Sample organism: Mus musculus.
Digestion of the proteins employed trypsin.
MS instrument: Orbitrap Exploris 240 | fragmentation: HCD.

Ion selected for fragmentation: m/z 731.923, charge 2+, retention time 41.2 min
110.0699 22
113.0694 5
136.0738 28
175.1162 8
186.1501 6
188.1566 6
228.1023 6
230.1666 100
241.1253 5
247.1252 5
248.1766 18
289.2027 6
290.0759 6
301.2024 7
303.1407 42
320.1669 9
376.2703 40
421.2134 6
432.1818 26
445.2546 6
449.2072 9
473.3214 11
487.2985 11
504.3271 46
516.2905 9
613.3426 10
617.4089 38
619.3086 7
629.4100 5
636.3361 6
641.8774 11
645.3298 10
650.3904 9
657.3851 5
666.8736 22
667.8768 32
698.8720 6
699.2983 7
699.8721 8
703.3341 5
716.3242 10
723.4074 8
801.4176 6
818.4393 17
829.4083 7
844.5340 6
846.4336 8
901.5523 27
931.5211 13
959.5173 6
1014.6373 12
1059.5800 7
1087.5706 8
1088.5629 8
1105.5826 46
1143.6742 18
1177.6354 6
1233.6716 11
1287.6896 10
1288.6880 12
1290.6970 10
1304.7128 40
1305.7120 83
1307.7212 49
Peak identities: 136.0738 is immonium Y, 230.1666 is intact tag, 303.1407 is b_2-NH3, 320.1669 is b_2, 376.2703 is y_1, 421.2134 is a_3, 432.1818 is b_3-NH3, 449.2072 is b_3, 487.2985 is y_2-NH3, 504.3271 is y_2, 617.4089 is y_3, 619.3086 is b_5, 641.8774 is y_9-NH3 2+, 650.3904 is y_9 2+, 716.3242 is b_6-NH3, 723.4074 is precursor-NH3 2+, 818.4393 is a_7, 829.4083 is b_7-NH3, 844.5340 is y_5, 846.4336 is b_7, 901.5523 is y_6, 931.5211 is a_8, 959.5173 is b_8, 1014.6373 is y_7, 1059.5800 is a_9, 1087.5706 is b_9, 1143.6742 is y_8
Possible peptides:
1) YRELGNIIQK(tmt)	almost certain
Elemental formula: C63[13C]4H112N17[15N]O18
Monoisotopic mass: 1461.8507 Da
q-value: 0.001